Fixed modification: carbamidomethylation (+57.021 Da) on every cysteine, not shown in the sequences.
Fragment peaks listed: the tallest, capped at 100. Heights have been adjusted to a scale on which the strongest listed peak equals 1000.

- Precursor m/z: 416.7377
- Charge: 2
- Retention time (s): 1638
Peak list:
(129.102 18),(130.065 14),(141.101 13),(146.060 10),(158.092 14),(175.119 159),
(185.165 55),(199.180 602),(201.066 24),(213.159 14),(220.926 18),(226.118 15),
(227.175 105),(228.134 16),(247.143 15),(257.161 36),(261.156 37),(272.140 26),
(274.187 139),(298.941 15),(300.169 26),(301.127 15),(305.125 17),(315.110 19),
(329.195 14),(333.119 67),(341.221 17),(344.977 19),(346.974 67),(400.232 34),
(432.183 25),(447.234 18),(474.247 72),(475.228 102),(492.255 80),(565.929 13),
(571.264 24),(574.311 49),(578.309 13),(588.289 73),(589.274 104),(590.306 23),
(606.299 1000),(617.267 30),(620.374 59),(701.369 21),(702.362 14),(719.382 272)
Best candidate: LINGPYR
Confidence: probable
Mods: none
Chemical formula: C38H61N11O10
Calculated monoisotopic mass: 831.4603 Da
Explained intensity: 70%
Taxon: Homo sapiens
Neutral mass: 831.461 Da
What each peak is: y1 (175.119), y4 (492.255), y5 (606.299), y6 (719.382), b2 (227.175), b3 (341.221), y1-NH3 (158.092), y4-H2O (474.247), y4-NH3 (475.228), y5-NH3 (589.274), y6-NH3 (702.362), a2 (199.180), int IN (228.134)

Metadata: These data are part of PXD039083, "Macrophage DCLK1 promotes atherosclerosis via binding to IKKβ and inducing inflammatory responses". Species of origin: Homo sapiens. Conditions of this sample: strain: HEK293T; material: cell lysate immunoprecipitate; genotype: Flag-DCLK1 overexpression; extract: co-immunoprecipitation. Proteins were subjected to digestion with trypsin. Instrument: Q Exactive Plus; fragmentation: HCD.